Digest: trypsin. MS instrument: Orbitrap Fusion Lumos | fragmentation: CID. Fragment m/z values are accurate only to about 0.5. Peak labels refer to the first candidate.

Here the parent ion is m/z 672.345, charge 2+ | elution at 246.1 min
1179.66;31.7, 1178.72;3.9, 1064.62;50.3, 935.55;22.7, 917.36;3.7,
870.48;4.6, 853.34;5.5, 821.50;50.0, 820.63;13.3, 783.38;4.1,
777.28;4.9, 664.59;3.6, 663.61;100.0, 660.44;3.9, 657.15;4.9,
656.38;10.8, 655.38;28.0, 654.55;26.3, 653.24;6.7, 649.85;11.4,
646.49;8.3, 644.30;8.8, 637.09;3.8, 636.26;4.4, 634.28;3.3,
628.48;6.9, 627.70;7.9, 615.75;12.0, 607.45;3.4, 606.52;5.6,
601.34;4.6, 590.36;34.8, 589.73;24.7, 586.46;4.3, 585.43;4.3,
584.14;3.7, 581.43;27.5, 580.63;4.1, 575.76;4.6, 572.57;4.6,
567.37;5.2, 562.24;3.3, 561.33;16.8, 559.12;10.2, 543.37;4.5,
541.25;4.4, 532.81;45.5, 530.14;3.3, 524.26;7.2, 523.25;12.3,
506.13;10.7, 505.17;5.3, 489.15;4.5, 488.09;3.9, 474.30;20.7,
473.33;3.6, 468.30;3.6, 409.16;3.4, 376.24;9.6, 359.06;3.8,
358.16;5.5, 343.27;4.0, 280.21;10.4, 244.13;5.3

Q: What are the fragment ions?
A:
280.21: y2 +NF
409.16: y3 +E
523.25: y4 +N
783.38: y6 +LF
870.48: y7 +S
343.27: b1 +[+229.1629]-L
474.30: b2 +M
561.33: b3 +S
821.50: b5 +LF
935.55: b6 +N
1064.62: b7 +E
1178.72: b8 +N
505.17: y4-H2O
506.13: y4-NH3
653.24: y5-NH3
853.34: y7-NH3
543.37: b3-H2O
646.49: a4
663.61: precursor-H2O++
562.24: b3 iso1

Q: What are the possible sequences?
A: [+229.1629]-LMSLFNENF - near certain

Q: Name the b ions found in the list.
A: b1, b2, b3, b5, b6, b7 and b8.

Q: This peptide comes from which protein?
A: Cytochrome P450 2E1 (Cyp2e1, P05182), residues 199 to 207.

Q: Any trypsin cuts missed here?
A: No, none.

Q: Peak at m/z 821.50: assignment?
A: m/z 821.50: b5, the first 5 residues (LMSLF), charge 1+.